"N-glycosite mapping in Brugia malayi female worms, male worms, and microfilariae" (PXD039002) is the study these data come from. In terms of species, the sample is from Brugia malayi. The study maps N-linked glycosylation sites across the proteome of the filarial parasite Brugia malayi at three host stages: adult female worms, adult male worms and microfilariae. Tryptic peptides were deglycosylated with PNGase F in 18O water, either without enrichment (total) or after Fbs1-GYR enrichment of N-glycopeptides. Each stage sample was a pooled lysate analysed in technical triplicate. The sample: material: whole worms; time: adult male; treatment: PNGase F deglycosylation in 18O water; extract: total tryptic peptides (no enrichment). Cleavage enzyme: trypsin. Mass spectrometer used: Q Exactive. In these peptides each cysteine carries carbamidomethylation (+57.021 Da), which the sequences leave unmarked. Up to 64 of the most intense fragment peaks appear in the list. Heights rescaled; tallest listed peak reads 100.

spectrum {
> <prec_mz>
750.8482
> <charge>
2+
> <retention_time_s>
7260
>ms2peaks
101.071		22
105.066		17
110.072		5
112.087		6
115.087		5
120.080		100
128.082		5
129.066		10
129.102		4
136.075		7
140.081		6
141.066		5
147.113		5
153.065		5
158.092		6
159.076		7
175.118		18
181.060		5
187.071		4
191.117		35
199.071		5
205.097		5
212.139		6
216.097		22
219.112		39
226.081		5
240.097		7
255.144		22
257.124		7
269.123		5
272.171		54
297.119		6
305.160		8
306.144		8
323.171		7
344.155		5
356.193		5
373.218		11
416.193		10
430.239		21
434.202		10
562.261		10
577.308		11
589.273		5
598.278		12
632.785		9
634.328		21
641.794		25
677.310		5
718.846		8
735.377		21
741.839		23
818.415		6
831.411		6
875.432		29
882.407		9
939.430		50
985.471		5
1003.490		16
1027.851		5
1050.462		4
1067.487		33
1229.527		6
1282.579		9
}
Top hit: FASQQGM[Oxidation]TGFGTPR
Confidence: 99%
Modifications: oxidation on M7
Chemical formula: C64H97N19O21S
Matched intensity: 84%
Backbone bonds with an ion: 13 of 13
From protein: BMA-UNC-87, isoform b (Bma-unc-87, A0A5S6PJF5)
Taxon: Brugia malayi
Precursor neutral mass: 1499.682 Da
Annotation:
mz,ion
120.08,imm F
272.17,y2
939.43,y9
219.11,b2
191.12,a2
1067.49,y10
875.43,y9-CH4SO
641.79,y12(2+)
741.84,p-H2O(2+)
216.10,int. SQ
101.07,imm Q
255.14,y2-NH3
735.38,y7
430.24,y4
634.33,y6
175.12,y1
1003.49,y10-CH4SO
598.28,y11(2+)
577.31,y5
373.22,y3
562.26,b5
434.20,b4
416.19,b4-H2O
1282.58,y12
632.79,y12-H2O(2+)
882.41,y8
306.14,b3
718.85,p-CH4SO(2+)
159.08,int. AS
257.12,int. QQ
818.42,y8-CH4SO
158.09,y1-NH3
1229.53,b12
112.09,imm R-NH3
589.27,y11-H2O(2+)
205.10,int. GF
677.31,y13(2+)
141.07,int. AS-H2O
356.19,y3-NH3
344.16,int. SQQ
1050.46,y10-NH3